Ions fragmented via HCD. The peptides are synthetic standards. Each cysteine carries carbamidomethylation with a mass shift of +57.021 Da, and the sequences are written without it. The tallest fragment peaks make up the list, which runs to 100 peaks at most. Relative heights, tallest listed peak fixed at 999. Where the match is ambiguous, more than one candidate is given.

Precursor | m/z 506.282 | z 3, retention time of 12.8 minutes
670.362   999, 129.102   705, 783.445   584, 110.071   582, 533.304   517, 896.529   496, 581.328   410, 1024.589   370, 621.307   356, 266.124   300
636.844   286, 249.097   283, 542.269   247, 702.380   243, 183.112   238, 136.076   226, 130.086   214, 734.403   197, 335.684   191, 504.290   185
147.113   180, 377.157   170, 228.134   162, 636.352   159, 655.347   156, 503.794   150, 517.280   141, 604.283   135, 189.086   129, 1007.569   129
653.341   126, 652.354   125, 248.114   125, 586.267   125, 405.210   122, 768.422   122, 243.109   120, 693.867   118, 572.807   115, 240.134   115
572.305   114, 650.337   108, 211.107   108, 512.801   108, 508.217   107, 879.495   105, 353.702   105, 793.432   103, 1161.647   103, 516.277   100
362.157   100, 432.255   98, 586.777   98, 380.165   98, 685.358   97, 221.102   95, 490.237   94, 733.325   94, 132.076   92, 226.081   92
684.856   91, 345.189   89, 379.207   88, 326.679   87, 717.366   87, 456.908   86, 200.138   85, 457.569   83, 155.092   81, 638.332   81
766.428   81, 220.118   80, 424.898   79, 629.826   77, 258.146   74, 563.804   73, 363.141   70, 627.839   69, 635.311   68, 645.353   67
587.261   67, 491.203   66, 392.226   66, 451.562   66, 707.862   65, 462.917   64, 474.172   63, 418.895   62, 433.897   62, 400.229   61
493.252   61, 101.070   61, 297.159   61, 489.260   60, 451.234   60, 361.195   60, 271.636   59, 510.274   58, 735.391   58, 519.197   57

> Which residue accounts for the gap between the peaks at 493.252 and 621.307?
They sit 128.055 apart, and that matches glutamine (Q) (residue mass 128.059).

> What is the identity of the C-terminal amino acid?
K (lysine).

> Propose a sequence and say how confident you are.
#1 LNQHQIIHTREK [confident, 99%]

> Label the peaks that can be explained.
101.070 immonium Q | 110.071 immonium H | 129.102 y1-H2O | 130.086 y1-NH3 | 147.113 y1 | 200.138 a2 | 211.107 b2-NH3 | 228.134 b2 | 243.109 int NQ | 258.146 y2-H2O | 266.124 int QH | 326.679 y5-H2O++ | 335.684 y5++ | 379.207 int HQI | 380.165 int NQH | 392.226 y6++ | 432.255 y3 | 493.252 b4 | 503.794 y8-H2O++ | 504.290 y8-NH3++ | 512.801 y8++ | 516.277 y4-NH3 | 533.304 y4 | 572.807 y9-NH3++ | 581.328 y9++ | 604.283 b5-NH3 | 621.307 b5 | 636.352 y10-H2O++ | 636.844 y10-NH3++ | 645.353 y10++ | 652.354 y5-H2O | 653.341 y5-NH3 | 670.362 y5 | 693.867 y11-NH3++ | 702.380 y11++ | 717.366 b6-NH3 | 766.428 y6-NH3 | 783.445 y6 | 879.495 y7-NH3 | 896.529 y7 | 1007.569 y8-NH3 | 1024.589 y8 | 1161.647 y9

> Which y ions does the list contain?
y1, y3, y4, y5, y6, y7, y8, y9, y10 and y11.

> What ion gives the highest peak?
m/z 670.362, ion y5, the last 5 residues (HTREK), charge 1+.

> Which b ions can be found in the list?
b2, b4 and b5.

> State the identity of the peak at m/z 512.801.
m/z 512.801: y8++, the last 8 residues (QIIHTREK), charge 2+.